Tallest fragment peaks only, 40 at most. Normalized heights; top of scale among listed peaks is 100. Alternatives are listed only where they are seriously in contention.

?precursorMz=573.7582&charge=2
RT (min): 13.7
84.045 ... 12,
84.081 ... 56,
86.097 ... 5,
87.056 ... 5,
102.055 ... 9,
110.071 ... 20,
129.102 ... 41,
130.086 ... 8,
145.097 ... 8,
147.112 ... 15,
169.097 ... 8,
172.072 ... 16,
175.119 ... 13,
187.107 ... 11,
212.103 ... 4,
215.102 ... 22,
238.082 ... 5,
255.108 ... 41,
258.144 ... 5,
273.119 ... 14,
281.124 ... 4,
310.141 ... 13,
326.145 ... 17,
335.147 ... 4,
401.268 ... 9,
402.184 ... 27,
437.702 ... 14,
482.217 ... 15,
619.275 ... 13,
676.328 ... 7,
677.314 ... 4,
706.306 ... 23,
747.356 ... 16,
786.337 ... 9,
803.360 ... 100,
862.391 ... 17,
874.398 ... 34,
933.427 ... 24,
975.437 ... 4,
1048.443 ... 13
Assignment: NGTAPSHFC(cam)R
ID confidence: high
PTMs: carbamidomethylation on C9
Elemental formula: C47H71N17O15S
Calculated monoisotopic mass: 1145.5036 Da
Precursor mass error: -1.6 ppm
Intensity explained: 55%
Cleavages seen: 8 of 9
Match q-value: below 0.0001
From protein: Small ribosomal subunit protein eS19 (MEDL_41839, A0A8S3T4R2)
Neutral mass: 1145.502 Da
Order not fixed by the main ion series: N1-G2
Annotation:
ion	m/z
a1	87.06
immonium H	110.07
int(AP)	169.10
b2	172.07
y1	175.12
b3-H2O	255.11
b3	273.12
b4-H2O	326.15
y2	335.15
y6^2	402.18
y7^2	437.70
y3	482.22
y4	619.28
y5	706.31
y6-NH3	786.34
y6	803.36
y7	874.40
y8	975.44

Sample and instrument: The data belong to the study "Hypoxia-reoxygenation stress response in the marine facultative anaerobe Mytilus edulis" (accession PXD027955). This one is from Mytilus edulis. Sample conditions: material: digestive gland mitochondria; extract: phosphoprotein enrichment; treatment: normoxic control. Proteolysis was carried out with trypsin. What were the spectra measured on? Q Exactive.